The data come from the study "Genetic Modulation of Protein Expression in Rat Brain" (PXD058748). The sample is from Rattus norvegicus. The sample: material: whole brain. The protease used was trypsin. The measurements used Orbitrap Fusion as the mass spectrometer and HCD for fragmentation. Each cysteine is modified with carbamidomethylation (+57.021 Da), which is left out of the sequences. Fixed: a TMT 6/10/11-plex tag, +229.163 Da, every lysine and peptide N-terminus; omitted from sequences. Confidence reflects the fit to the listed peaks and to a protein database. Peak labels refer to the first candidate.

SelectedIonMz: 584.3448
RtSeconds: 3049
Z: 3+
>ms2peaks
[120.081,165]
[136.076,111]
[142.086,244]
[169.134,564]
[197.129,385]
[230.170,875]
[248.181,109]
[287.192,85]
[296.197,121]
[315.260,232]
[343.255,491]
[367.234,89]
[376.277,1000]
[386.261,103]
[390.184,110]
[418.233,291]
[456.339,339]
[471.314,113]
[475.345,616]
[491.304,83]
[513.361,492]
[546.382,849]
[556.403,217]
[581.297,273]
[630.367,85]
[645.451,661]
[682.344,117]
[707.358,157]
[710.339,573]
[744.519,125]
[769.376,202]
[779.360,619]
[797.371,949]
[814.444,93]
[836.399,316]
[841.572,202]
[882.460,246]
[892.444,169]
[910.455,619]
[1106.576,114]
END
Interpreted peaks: Y immonium (136.076), PV-CO internal (169.134), PV internal (197.129), intact tag (230.170), b1 (287.192), PVV internal (296.197), PVVA internal (367.234), y1 (376.277), b2 (418.233), y2 (475.345), y3 (546.382), b3 (581.297), y4 (645.451), a4 (682.344), b4 (710.339), y5 (744.519), a5 (769.376), b5-H2O (779.360), b5 (797.371), y6 (841.572), a6 (882.460), b6-H2O (892.444), b6 (910.455), b8 (1106.576)
Peptide candidates:
#1 GMYESLPVVAVK: 0.99
Modifications: only the fixed ones
Error: +1.2 ppm
Order taken from the database: none